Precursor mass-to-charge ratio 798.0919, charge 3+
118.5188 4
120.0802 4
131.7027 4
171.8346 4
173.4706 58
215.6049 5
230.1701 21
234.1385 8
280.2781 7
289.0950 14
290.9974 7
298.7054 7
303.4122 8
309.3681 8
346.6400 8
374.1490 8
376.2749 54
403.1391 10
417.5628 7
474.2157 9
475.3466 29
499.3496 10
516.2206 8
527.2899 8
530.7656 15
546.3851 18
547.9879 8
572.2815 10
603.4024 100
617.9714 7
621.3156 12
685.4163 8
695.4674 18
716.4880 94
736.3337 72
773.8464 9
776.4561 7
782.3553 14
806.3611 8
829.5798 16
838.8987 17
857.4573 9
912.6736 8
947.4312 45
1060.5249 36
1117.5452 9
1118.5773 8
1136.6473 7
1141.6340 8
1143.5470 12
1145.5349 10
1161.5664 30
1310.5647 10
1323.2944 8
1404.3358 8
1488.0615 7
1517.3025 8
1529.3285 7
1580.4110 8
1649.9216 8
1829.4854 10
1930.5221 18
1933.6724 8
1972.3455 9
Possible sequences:
1. [+229.1629]-EFDDPNLTC[+57.0215]QNILGAVK[+229.1629] (0.99)
PTMs: a TMT 6/10/11-plex tag on the N-terminus, carbamidomethylation on C9 and a TMT 6/10/11-plex tag on K17; Chemical formula: C99[13C]8H172N24[15N]2O33S; Monoisotopic mass: 2391.2510 Da; Mass error: +1.2 ppm; Explained intensity: 55%; Bond coverage: 11 of 16; Protein: Intraflagellar transport protein 57 (IFT57, Q2XQY7); Location: 142-158; Protein's organism: Chlamydomonas reinhardtii; Precursor neutral mass: 2391.254 Da
Labelled peaks: 376.2749 -> y1; 475.3466 -> y2; 546.3851 -> y3; 603.4024 -> y4; 716.4880 -> y5; 829.5798 -> y6; 621.3156 -> b3; 736.3337 -> b4; 947.4312 -> b6; 1060.5249 -> b7; 1161.5664 -> b8; 1143.5470 -> b8-H2O; 289.0950 -> C[+57.0215]Q internal; 403.1391 -> C[+57.0215]QN internal; 120.0802 -> F immonium; 230.1701 -> cleaved tag

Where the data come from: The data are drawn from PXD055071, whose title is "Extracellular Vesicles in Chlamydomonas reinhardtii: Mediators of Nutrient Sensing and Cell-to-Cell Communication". Species: Chlamydomonas reinhardtii. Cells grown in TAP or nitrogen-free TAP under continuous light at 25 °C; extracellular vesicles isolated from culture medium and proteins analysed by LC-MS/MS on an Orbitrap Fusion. For digestion, trypsin was used. Spectra from Orbitrap Fusion, fragmentation method HCD.